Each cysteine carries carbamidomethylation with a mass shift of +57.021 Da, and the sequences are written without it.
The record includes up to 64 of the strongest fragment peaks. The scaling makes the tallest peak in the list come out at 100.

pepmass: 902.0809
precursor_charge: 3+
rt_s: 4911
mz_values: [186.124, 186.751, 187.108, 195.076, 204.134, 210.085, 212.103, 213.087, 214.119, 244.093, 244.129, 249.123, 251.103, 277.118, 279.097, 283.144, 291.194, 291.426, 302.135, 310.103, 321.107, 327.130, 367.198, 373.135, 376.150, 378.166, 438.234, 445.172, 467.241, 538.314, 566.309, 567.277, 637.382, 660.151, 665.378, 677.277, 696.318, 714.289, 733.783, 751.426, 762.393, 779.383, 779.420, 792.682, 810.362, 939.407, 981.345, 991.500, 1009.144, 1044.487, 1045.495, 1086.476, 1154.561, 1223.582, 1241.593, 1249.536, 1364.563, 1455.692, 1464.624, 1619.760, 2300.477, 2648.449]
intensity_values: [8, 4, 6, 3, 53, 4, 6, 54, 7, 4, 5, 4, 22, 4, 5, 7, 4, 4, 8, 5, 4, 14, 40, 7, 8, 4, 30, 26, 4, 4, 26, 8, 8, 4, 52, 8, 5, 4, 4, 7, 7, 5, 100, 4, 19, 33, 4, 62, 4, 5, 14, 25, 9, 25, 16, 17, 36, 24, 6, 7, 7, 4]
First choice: RYFVVNPDYSVDYFENEEAYGK
Confidence: 0.99
Molecular formula: C125H170N28O40
Theoretical neutral mass: 2703.2129 Da
Precursor mass error: +2.9 ppm
Bonds covered: 17 of 21
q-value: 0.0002
Observed mass: 2703.221 Da
Residues whose order the peaks leave open: R1-F3, P7-D8, G21-K22
Peaks accounted for:
y2-H2O: 186.124
y2-NH3: 187.108
y2: 204.134
int(NP): 212.103
int(PD): 213.087
int(VN): 214.119
int(EN): 244.093
int(FE-CO): 249.123
int(YS): 251.103
int(FE): 277.118
int(DY): 279.097
int(SVD): 302.135
int(NPD): 327.130
y3: 367.198
int(ENE): 373.135
int(PDY): 376.150
int(VDY): 378.166
y4: 438.234
b3: 467.241
a4: 538.314
b4: 566.309
y5: 567.277
a5: 637.382
b5: 665.378
int(PDYSVD): 677.277
y6: 696.318
a6: 751.426
b6-NH3: 762.393
b6: 779.420
y7: 810.362
y8: 939.407
b8: 991.500
y9: 1086.476
b9: 1154.561
b10-H2O: 1223.582
b10: 1241.593
y10: 1249.536
y11: 1364.563
b12: 1455.692

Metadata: Digestion protease: trypsin. Instrument: Q Exactive.